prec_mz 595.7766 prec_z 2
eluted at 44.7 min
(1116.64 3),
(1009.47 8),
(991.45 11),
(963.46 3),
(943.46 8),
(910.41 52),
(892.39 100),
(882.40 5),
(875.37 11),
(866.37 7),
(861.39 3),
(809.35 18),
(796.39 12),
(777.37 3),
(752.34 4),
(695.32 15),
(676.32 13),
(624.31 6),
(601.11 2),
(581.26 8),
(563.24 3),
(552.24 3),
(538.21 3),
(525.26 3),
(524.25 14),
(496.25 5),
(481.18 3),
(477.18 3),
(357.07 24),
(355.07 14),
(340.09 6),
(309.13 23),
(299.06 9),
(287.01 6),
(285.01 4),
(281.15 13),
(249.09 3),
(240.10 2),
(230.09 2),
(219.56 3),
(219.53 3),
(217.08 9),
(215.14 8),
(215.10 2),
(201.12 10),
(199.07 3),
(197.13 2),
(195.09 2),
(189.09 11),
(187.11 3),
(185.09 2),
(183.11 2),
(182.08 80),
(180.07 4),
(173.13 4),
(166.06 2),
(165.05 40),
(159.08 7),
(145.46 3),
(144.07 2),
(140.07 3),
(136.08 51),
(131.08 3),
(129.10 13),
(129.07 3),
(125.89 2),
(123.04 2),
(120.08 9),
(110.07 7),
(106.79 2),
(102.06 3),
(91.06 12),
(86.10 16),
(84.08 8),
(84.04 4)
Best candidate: DTLGHGNGGTVY
P(correct): 99%
Error: +1.9 ppm
Backbone bonds with an ion: 9 of 11
Species: Homo sapiens
Peak labels: L/I immonium (86.10), H immonium (110.07), int. GT-CO (131.08), Y immonium (136.08), int. GT (159.08), int. TV-CO (173.13), y1 (182.08), int. TV-H2O (183.11), a2 (189.09), int. GH (195.09), int. TL-H2O (197.13), b2-H2O (199.07), int. TV (201.12), int. TL (215.14), b2 (217.08), y2 (281.15), int. HGN (309.13), a5 (496.25), b5 (524.25), b6 (581.26), b7 (695.32), b8 (752.34), b9 (809.35), y9 (861.39), a10 (882.40), b10-H2O (892.39), b10 (910.41), b11-H2O (991.45), b11 (1009.47)

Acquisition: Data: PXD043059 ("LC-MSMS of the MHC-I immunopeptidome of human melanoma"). Taxon: Homo sapiens. Sample conditions: extract: MHC class I immunoprecipitated peptides. The peptides under study were measured in the absence of a protease digestion step. The experiment used orbitrap as its mass spectrometer.